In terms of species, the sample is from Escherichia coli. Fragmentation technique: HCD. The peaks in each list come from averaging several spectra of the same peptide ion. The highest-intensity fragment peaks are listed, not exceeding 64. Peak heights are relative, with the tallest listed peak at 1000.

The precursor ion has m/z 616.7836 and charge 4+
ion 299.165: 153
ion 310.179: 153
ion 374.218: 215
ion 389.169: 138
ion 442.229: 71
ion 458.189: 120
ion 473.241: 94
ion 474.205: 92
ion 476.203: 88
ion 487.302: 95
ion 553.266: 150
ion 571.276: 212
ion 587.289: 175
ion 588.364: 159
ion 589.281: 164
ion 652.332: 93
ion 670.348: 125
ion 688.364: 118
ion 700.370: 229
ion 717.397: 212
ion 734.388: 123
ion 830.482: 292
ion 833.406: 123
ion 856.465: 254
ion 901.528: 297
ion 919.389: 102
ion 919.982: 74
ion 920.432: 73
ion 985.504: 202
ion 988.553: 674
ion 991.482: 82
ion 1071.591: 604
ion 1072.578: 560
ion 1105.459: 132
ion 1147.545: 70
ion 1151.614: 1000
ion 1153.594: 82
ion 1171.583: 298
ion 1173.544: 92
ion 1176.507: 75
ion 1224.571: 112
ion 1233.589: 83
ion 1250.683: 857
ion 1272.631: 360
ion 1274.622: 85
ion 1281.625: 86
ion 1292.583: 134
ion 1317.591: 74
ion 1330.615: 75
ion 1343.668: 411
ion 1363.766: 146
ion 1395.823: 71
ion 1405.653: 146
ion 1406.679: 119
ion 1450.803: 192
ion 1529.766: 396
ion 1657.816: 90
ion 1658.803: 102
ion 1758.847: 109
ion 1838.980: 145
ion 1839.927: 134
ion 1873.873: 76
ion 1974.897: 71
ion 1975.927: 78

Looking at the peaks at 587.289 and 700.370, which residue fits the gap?
The spacing comes out at 113.081. That corresponds to leucine or isoleucine (L/I), residue mass 113.084.

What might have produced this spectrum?
  MNIDTDTQW[Oxidation]ATWEGVLNYYK, 85%
  M[Oxidation]NIDTDTQWATWEGVLNYYK, 10%

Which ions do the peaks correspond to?
310.18 = y2, 473.24 = y3, 587.29 = y4, 700.37 = y5, 856.47 = y7, 985.50 = y8, 1171.58 = y9, 1272.63 = y10, 1343.67 = y11, 474.21 = b4, 919.39 = b8

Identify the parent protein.
Fructose-bisphosphate aldolase class 2 (fbaA, P0AB71), residues 286 to 305.

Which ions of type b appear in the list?
b4 and b8.

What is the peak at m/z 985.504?
m/z 985.504 is y8: the last 8 residues (EGVLNYYK), charge 1+.